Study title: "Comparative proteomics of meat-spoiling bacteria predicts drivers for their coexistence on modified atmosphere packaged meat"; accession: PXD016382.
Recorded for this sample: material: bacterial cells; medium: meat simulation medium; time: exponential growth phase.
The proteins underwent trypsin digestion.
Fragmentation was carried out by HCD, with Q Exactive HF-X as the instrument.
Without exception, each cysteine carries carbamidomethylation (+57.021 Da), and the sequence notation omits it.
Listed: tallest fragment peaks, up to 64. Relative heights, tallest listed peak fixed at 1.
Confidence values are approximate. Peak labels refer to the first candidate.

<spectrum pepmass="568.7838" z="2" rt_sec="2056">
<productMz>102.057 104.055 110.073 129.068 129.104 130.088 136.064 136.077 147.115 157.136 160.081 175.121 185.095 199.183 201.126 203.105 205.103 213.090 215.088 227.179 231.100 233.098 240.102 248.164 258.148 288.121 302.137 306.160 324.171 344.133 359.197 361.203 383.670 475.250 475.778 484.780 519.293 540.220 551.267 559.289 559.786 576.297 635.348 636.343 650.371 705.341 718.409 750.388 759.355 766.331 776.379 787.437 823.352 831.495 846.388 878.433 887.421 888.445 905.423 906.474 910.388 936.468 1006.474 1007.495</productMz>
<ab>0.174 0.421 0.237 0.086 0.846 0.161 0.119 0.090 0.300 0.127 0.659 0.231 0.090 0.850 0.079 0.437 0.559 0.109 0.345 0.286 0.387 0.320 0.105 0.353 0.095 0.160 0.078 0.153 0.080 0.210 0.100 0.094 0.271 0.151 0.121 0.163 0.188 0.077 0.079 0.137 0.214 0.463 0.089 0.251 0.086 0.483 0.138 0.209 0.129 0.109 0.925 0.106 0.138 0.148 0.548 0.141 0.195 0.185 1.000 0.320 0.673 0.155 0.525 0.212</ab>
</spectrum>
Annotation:
175.121,y(1)
766.331,y(6)
383.670,y(6)^2
823.352,y(7)
910.388,y(8)
227.179,b(2)
759.355,y(7)-CH4SO
846.388,y(8)-CH4SO
199.183,a(2)
102.057,imm E
104.055,imm M
Candidates, best first: {"IISGPEMM(ox)SR": "50%", "IISGPEM(ox)MSR": "50%"}
Too few site-determining ions to place the modification firmly.
Source protein: Ribonuclease J (rnjB, A0A1D2KR52) | Location: 482-491 | Precursor neutral mass: 1135.553 Da
Probable second peptide in the scan: TEGVNPTGSFK, charge 2, m/z 568.79; its peaks: y(1) 147.115, b(2) 231.100, b(3) 288.121, y(6) 636.343, y(7) 750.388, y(9) 906.474